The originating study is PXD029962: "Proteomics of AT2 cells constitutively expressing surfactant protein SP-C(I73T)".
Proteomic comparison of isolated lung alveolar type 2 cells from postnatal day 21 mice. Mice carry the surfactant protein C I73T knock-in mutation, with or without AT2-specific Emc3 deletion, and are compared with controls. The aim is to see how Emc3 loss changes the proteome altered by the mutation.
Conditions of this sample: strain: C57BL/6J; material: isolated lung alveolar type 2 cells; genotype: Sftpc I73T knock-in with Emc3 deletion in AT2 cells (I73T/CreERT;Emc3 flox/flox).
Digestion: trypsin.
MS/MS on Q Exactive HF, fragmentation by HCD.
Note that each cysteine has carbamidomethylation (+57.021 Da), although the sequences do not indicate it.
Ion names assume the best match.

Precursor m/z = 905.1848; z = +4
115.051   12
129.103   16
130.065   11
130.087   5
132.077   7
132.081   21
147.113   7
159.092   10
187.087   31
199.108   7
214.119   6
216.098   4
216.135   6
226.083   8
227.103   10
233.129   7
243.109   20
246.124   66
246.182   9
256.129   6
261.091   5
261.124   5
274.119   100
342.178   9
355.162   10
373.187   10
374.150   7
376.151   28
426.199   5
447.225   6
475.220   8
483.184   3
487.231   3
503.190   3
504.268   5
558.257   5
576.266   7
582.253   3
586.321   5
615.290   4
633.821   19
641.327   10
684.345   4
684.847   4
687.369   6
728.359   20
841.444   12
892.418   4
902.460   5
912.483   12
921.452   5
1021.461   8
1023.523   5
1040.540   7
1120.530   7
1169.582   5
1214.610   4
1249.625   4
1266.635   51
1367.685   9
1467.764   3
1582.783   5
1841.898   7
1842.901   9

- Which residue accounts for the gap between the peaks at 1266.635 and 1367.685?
  The residue matching the gap of 101.050 is threonine (T), residue mass 101.048.

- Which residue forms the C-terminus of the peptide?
  The residue is lysine (K).

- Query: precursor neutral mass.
  Neutral mass = 4 × (m/z − 1.00728) = 3616.710 Da.

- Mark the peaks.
  274.119: b2; 246.124: a2; 1266.635: y11; 376.151: int PYD; 243.109: int NQ; 728.359: y6; 633.821: y11++; 129.103: y1-H2O; 912.483: y8; 841.444: y7; 159.092: immonium W; 641.327: y5; 355.162: int PEQ; 227.103: int PE; 373.187: b3; 1367.685: y12; 1842.901: y16 isotope; 246.182: y2; 342.178: int VNQ; 475.220: int PYDV; 233.129: int PY-CO; 1841.898: y16; 147.113: y1; 374.150: int NQM; 576.266: int PYDVT; 199.108: int TP; 1040.540: y9; 214.119: int VN; 216.135: int SK; 504.268: y4; 1169.582: y10; 921.452: y16++; 261.091: int ME; 426.199: int PEQA; 261.124: int PY; 130.087: y1-NH3; 216.098: int SQ; 684.847: y12++ isotope; 684.345: y12++; 615.290: b5; 487.231: b4; 503.190: int NQME; 483.184: int SHEE

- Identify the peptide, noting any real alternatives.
  SWVNQMESQTGEASKLPYDVTPEQALSHEEVK
ID confidence: 0.99
Could also be: nothing close

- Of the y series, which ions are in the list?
  y1, y2, y4, y5, y6, y7, y8, y9, y10, y11, y12 and y16.